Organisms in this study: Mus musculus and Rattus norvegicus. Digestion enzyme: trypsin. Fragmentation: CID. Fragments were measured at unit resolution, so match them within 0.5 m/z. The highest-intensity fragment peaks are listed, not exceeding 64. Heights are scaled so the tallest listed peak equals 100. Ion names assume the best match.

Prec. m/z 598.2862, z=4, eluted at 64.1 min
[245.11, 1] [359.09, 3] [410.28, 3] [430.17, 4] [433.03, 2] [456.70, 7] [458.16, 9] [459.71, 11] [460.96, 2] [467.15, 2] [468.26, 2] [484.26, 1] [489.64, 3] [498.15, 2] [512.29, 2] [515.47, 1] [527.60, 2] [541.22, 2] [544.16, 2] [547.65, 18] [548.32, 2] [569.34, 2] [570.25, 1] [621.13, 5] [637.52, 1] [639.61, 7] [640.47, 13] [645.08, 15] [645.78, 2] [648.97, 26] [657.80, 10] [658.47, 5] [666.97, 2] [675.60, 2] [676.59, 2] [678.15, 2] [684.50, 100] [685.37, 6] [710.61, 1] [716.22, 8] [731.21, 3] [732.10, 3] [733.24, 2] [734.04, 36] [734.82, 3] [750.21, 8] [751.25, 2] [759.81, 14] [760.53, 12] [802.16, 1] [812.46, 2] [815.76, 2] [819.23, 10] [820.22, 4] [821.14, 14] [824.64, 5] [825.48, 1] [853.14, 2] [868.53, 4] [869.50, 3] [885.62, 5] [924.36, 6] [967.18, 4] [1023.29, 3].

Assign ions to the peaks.
868.53 = y8 | 648.97 = y12 2+ | 684.50 = y13 2+ +A | 734.04 = y14 2+ +V | 821.14 = y15 2+ +C(+71.04) | 885.62 = y16 2+ +E | 967.18 = y17 2+ +Y | 645.08 = y17 3+ | 716.22 = y19 3+ +NV | 359.09 = b3 +DEN | 458.16 = b4 +V | 621.13 = b5 +Y | 750.21 = b6 +E | 924.36 = b7 +C(+71.04) | 1023.29 = b8 +V | 547.65 = y15 3+ or b9 2+ | 751.25 = b6 iso1 | 869.50 = y8 iso1

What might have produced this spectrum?
DENVYEC(+71.04)VAQNSVGEITIHAK
ID confidence: probable, 90%

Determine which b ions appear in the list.
b3, b4, b5, b6, b7 and b8.

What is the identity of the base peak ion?
Ion: y13 2+. m/z: 684.50. Corresponds to the last 13 residues (AQNSVGEITIHAK), charge 2+.